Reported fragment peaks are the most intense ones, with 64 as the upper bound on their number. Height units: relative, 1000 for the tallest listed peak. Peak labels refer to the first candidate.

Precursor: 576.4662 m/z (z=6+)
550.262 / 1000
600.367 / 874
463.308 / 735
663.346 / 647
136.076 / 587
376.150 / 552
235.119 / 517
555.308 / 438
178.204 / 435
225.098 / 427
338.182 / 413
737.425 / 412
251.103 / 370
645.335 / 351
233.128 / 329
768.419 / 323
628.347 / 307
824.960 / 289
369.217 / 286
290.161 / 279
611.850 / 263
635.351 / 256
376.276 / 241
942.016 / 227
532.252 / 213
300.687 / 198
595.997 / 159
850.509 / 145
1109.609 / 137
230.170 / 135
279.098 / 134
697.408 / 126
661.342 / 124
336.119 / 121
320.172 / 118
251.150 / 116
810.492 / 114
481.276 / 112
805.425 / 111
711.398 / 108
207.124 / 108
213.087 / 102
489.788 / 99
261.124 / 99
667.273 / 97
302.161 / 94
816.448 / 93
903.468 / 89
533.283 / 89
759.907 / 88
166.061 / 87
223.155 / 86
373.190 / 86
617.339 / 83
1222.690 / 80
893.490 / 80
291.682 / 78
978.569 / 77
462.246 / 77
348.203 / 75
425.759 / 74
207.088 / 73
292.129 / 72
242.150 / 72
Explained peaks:
Imm-Y 136.076
b(2)-H2O 207.088
internal PH-CO 207.124
internal PD 213.087
y(2)-H2O²⁺ 223.155
b(2) 225.098
intact tag 230.170
internal PY-CO 233.128
internal PH 235.119
internal QI 242.150
internal YD-CO 251.103
internal HI 251.150
internal PY 261.124
internal YD 279.098
y(3)-H2O²⁺ 291.682
internal YGA 292.129
y(3)²⁺ 300.687
b(3)-H2O 320.172
internal DYG 336.119
b(3) 338.182
internal PHI 348.203
y(4)²⁺ 369.217
internal QIM 373.190
internal PYD 376.150
y(1) 376.276
y(5)²⁺ 425.759
internal PHIN 462.246
y(2) 463.308
y(6)-NH3²⁺ 481.276
y(6)²⁺ 489.788
b(5)-H2O 532.252
internal PHINA 533.283
b(5) 550.262
y(7)²⁺ 555.308
y(13)³⁺ 595.997
y(3) 600.367
y(8)²⁺ 611.850
y(14)³⁺ 628.347
a(6) 635.351
b(6)-H2O 645.335
internal PHINAQ 661.342
b(6) 663.346
internal PYDYGA 667.273
y(10)²⁺ 711.398
y(4) 737.425
y(11)-NH3²⁺ 759.907
y(11)²⁺ 768.419
y(12)-NH3²⁺ 816.448
y(12)²⁺ 824.960
y(5) 850.509
y(13)²⁺ 893.490
y(14)²⁺ 942.016
y(6) 978.569
y(7) 1109.609
y(8) 1222.690
First choice: HSLPDLPYDYGALEPHINAQIMQLHHSK(+229.16)
How sure: 0.99
Monoisotopic mass: 3452.7502 Da
Explained intensity: 90%
Precursor neutral mass: 3452.754 Da

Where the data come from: The analysed material came from Mus musculus. Sample conditions: run type: fraction series; material: liver; genotype: Hlcs floxed; time: 24 h fasted; tmt mix: eGFP-injected control and iCre-injected Hlcs liver knockout; fraction: 3. Proteolysis: trypsin. Fragmentation: HCD; instrument: Orbitrap Fusion Lumos.